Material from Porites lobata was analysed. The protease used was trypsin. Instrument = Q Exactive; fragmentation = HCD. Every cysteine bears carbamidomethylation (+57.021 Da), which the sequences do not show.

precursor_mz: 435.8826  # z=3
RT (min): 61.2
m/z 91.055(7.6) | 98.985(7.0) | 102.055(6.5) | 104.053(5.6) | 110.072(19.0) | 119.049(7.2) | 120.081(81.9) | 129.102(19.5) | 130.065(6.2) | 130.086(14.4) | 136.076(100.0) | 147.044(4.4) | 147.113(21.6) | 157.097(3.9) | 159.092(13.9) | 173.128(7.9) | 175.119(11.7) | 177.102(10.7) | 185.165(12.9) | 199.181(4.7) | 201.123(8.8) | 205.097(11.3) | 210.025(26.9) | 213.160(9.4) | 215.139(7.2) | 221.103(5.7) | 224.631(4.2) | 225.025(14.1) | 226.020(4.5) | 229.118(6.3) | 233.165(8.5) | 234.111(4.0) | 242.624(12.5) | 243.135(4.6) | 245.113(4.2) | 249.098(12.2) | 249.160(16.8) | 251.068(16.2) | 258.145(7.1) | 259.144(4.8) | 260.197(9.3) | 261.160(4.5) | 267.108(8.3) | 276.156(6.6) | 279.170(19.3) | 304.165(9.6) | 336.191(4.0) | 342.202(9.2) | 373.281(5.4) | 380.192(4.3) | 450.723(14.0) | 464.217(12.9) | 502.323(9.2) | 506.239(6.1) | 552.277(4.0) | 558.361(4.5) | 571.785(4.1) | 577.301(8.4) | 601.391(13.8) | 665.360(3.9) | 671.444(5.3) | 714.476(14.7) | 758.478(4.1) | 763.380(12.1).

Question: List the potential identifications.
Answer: YLEHWLGMEK
Assignment confidence: 99%

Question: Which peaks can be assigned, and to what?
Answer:
102.055 imm(E)
104.053 imm(M)
110.072 imm(H)
129.102 y1-18
130.086 y1-17
136.076 imm(Y)
147.113 y1
159.092 imm(W)
249.160 a2
258.145 y2-18
259.144 b2-18
276.156 y2
380.192 LEH internal
450.723 y7(2+)
464.217 y4
506.239 y8-18(2+)
571.785 y9(2+)
577.301 y5
763.380 y6

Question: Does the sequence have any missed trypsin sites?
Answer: No missed cleavages.